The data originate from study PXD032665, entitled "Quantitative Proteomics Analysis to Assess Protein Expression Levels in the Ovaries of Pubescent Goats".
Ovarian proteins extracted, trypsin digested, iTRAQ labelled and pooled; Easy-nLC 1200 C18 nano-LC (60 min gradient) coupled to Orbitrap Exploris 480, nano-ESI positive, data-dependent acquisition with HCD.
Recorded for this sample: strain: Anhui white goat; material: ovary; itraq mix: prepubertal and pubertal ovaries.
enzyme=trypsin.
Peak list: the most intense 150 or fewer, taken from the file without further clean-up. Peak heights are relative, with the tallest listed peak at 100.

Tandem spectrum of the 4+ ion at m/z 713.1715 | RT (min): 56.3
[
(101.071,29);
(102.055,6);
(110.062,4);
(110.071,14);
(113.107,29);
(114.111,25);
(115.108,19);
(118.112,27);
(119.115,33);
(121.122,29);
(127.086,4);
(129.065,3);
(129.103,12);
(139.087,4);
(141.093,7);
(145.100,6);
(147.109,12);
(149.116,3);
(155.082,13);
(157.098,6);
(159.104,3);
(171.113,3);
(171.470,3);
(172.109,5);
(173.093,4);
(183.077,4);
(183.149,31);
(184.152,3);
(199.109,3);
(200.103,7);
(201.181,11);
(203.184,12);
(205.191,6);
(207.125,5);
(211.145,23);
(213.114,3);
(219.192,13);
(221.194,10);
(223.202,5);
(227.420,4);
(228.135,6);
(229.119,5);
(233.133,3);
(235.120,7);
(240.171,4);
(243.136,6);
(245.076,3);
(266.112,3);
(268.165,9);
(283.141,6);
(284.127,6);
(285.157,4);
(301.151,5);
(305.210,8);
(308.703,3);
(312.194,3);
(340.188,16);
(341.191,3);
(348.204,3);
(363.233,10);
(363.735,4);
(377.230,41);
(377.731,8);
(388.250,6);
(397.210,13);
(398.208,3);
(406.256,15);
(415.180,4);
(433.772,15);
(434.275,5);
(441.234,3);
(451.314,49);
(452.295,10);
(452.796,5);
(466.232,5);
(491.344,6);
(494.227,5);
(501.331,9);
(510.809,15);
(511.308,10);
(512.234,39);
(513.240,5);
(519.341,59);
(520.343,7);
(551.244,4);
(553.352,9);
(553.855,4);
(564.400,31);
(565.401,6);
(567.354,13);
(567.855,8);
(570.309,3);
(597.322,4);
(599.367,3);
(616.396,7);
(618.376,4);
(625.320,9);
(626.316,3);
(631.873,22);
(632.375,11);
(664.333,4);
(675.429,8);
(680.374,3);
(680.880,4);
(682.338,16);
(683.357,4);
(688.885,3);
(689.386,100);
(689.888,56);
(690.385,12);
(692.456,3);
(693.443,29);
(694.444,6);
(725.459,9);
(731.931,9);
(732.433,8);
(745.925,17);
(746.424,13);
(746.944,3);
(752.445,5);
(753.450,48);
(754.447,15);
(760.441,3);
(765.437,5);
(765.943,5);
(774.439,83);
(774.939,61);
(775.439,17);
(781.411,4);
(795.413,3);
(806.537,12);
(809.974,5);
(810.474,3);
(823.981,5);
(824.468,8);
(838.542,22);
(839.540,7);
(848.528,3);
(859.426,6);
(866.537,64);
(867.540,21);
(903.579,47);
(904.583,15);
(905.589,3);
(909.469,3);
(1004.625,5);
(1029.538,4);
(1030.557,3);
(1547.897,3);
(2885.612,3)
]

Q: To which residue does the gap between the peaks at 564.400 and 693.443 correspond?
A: The gap comes to 129.043. The residue that fits is glutamate (E), residue mass 129.043.

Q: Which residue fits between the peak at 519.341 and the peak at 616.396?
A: The separation is 97.055, consistent with proline (P) at residue mass 97.053.

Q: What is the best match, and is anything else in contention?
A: [+304.2054]-TLPHLPGLEDLGVQATPLELK[+304.2054]
Match probability: 99%

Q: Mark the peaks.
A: [(101.071, "imm Q"), (102.055, "imm E"), (110.071, "imm H"), (113.107, "reporter ion"), (114.111, "reporter ion"), (115.108, "reporter ion"), (118.112, "reporter ion"), (119.115, "reporter ion"), (121.122, "reporter ion"), (127.086, "internal-PG-CO"), (129.103, "internal-GV-CO"), (155.082, "internal-PG"), (157.098, "internal-GV"), (171.113, "internal-GL"), (172.109, "internal-QA-CO"), (173.093, "internal-AT"), (183.149, "internal-LP-CO"), (184.152, "internal-LP-CO isotope"), (199.109, "internal-TP"), (200.103, "internal-QA"), (207.125, "internal-PH-CO"), (211.145, "internal-LP"), (228.135, "internal-VQ"), (229.119, "internal-DL"), (235.120, "internal-PH"), (245.076, "internal-ED"), (268.165, "internal-LPG"), (283.141, "internal-QAT-H2O"), (285.157, "internal-GVQ"), (301.151, "internal-QAT"), (305.210, "tag ion"), (340.188, "internal-PLE"), (341.191, "internal-PLE isotope"), (348.204, "internal-LPH"), (377.230, "b_4^2+"), (377.731, "b_4^2+ isotope"), (406.256, "b_1"), (415.180, "internal-GLED"), (433.772, "b_5^2+"), (434.275, "b_5^2+ isotope"), (441.234, "internal-TPLE"), (451.314, "y_1"), (452.295, "y_5^2+"), (452.796, "y_5^2+ isotope"), (491.344, "a_2"), (501.331, "b_2-H2O"), (510.809, "b_7^2+"), (511.308, "b_7^2+ isotope"), (512.234, "internal-PGLED"), (513.240, "internal-PGLED isotope"), (519.341, "b_2"), (520.343, "b_2 isotope"), (564.400, "y_2"), (565.401, "y_2 isotope"), (567.354, "b_8^2+"), (567.855, "b_8^2+ isotope"), (616.396, "b_3"), (625.320, "internal-PGLEDL"), (631.873, "b_9^2+"), (632.375, "b_9^2+ isotope"), (675.429, "y_3-H2O"), (680.374, "b_10-H2O^2+"), (680.880, "b_10-H2O^2+ isotope"), (689.386, "b_10^2+"), (689.888, "b_10^2+ isotope"), (690.385, "b_10^2+ 2nd isotope"), (693.443, "y_3"), (694.444, "y_3 isotope"), (725.459, "a_4"), (745.925, "b_11^2+"), (746.424, "b_11^2+ isotope"), (753.450, "b_4"), (754.447, "b_4 isotope"), (765.437, "b_12-H2O^2+"), (765.943, "b_12-H2O^2+ isotope"), (774.439, "b_12^2+"), (774.939, "b_12^2+ isotope"), (775.439, "b_12^2+ 2nd isotope"), (823.981, "b_13^2+"), (838.542, "a_5"), (839.540, "a_5 isotope"), (848.528, "b_5-H2O"), (866.537, "b_5"), (867.540, "b_5 isotope"), (903.579, "y_5"), (904.583, "y_5 isotope"), (905.589, "y_5 2nd isotope"), (1004.625, "y_6")]

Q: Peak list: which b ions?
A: b1, b2, b3, b4, b5, b7, b8, b9, b10, b11, b12 and b13.